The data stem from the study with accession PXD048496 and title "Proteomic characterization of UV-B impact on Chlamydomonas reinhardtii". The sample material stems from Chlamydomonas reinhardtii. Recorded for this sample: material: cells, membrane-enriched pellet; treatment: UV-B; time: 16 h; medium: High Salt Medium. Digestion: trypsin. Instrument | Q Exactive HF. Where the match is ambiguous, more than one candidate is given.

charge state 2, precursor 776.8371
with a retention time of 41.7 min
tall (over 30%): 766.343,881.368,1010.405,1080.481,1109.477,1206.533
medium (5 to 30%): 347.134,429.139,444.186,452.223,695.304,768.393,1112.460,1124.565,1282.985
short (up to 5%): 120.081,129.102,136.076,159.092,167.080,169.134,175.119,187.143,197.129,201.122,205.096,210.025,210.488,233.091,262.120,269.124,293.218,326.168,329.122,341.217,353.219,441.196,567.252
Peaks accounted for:
175.12 → y1 +R
452.22 → y3 +NY
567.25 → y4 +D
695.30 → y5 +Q
766.34 → y6 +A
881.37 → y7 +D
441.20 → y7^2+
1010.41 → y8 +E
1109.48 → y9 +V
1206.53 → y10 +P
233.09 → b2 +(fo)-GF
347.13 → b3 +N
444.19 → b4 +P
329.12 → b3-H2O
205.10 → a2
169.13 → PV-CO internal
197.13 → PV internal
262.12 → FN internal
326.17 → PVE internal
120.08 → immonium F
136.08 → immonium Y
Proposed sequence: (fo)-GFNPVEDAQDNYR
Confidence in the match: fairly high
Modified residues: formylation on the N-terminus; Error: +0.4 ppm; Share of listed intensity explained: 75%; Bond coverage: 10 of 12; Source protein: PsbP C-terminal domain-containing protein (CHLRE_12g509050v5, A8IKE6); Position in protein: 68-80; Measured neutral mass: 1551.660 Da